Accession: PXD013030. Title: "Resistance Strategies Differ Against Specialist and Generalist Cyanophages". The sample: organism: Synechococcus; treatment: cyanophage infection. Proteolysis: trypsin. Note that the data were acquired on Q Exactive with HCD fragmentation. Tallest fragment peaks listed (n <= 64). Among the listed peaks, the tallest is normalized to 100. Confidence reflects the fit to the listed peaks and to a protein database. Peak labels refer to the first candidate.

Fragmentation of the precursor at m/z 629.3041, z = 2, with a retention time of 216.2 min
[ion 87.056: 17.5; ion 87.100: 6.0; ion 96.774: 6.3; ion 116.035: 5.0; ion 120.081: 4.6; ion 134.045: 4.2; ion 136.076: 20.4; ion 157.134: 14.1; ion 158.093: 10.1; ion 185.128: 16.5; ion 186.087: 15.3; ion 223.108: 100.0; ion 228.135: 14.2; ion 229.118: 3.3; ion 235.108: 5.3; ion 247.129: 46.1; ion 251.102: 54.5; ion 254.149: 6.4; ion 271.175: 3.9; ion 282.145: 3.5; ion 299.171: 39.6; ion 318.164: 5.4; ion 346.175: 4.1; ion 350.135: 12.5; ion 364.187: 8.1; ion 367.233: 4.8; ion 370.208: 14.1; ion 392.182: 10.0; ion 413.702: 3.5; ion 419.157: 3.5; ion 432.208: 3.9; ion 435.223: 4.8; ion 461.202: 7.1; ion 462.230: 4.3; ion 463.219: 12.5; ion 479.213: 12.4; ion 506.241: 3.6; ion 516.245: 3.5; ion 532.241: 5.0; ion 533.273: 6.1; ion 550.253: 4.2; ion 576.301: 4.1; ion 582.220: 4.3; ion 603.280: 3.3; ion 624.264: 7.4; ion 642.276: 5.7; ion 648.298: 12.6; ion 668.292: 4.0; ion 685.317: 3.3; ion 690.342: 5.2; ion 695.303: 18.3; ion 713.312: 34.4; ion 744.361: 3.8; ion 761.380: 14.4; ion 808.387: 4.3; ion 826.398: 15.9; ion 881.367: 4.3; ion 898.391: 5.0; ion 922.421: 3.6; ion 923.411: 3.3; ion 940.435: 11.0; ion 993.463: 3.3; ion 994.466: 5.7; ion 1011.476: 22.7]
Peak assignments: y1 +S[+27.9949] 134.045 | y2 +L 247.129 | y3 +A 318.164 | y4 +N 432.208 | b2 +SY 251.102 | b3 +L 364.187 | b4 +D 479.213 | b5 +Y 642.276 | b6 +A 713.312 | b7 +I 826.398 | b8 +N 940.435 | b9 +A 1011.476 | y1-H2O 116.035 | y2-H2O 229.118 | y7-H2O 761.380 | b3-H2O 346.175 | b4-H2O 461.202 | b5-H2O 624.264 | b6-H2O 695.303 | b7-H2O 808.387 | b8-H2O 922.421 | b8-NH3 923.411 | b9-H2O 993.463 | a2 223.108 | a6 685.317 | internal-AI-CO 157.134 | internal-NA-CO 158.093 | internal-AI 185.128 | internal-NA 186.087 | internal-IN 228.135 | internal-YA 235.108 | internal-AIN 299.171 | internal-DYA 350.135 | internal-AINA 370.208 | internal-YLD 392.182 | internal-YAIN 462.230 | internal-LDYA 463.219 | Imm-N 87.056 | Imm-Y 136.076
Peptide: SYLDYAINALS[+27.9949]
Chance of being right: 90%
Modifications: formylation on S11
Calculated mass: 1256.5925 Da
Matched intensity: 83%
Bonds covered: 9 of 10
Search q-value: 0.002
Observed mass: 1256.594 Da
Stretches of unproven order: S1-Y2